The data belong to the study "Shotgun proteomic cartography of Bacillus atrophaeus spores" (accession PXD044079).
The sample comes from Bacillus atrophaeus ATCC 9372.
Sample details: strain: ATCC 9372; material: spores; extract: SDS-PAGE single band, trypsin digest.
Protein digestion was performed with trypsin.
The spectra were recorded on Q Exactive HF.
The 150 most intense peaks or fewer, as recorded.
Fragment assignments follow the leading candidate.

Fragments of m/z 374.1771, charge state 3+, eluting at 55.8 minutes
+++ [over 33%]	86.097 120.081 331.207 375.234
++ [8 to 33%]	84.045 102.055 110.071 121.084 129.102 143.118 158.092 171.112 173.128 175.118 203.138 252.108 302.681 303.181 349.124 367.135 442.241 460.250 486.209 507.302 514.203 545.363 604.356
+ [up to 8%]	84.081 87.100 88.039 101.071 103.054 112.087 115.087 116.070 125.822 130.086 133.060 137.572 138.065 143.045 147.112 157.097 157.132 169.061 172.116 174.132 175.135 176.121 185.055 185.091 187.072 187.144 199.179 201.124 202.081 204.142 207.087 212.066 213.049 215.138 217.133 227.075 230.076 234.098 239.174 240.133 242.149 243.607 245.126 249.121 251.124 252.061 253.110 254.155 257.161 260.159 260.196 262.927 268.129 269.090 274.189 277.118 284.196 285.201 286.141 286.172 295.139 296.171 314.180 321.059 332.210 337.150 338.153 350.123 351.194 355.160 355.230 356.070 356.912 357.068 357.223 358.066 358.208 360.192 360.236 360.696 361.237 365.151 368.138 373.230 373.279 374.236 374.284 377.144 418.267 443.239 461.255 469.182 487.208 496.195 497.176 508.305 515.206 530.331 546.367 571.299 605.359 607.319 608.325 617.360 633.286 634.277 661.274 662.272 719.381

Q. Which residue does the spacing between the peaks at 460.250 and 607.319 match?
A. Gap of 147.069 observed, consistent with residue mass 147.068 for phenylalanine (F).

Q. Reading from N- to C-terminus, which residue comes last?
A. Arginine (R).

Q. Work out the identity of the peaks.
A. y1 175.12; y2 274.19; y3 331.21; y4 460.25; y5 607.32; b2 252.11; b3 367.14; b4 514.20; b5 661.27; y1-NH3 158.09; y2-NH3 257.16; y3-NH3 314.18; y4-H2O 442.24; b2-H2O 234.10; b3-H2O 349.12; b4-H2O 496.20; b4-NH3 497.18; a4 486.21; GV-CO internal 129.10; GV internal 157.10; EG-H2O internal 169.06; EG internal 187.07; FE-CO internal 249.12; EGV-H2O internal 268.13; FE internal 277.12; EGV internal 286.14; NDF internal 377.14; E-H2O immonium 84.05; D immonium 88.04; E immonium 102.06; H immonium 110.07; R-NH3 immonium 112.09; F immonium 120.08; F immonium iso1 121.08; y1 iso1 176.12; b2 iso1 253.11; y3 iso1 332.21; b3-H2O iso1 350.12; b3 iso1 368.14; y4 iso1 461.26; a4 iso1 487.21; y5 iso1 608.33; b5 iso1 662.27

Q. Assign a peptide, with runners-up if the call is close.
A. HNDFFEGVR 0.99
Another precursor seems to contribute: DNGIDPFGKR [z=3] - b2 230.08; y3 360.24; y4 507.30; b5 515.21; y5 604.36; y6 719.38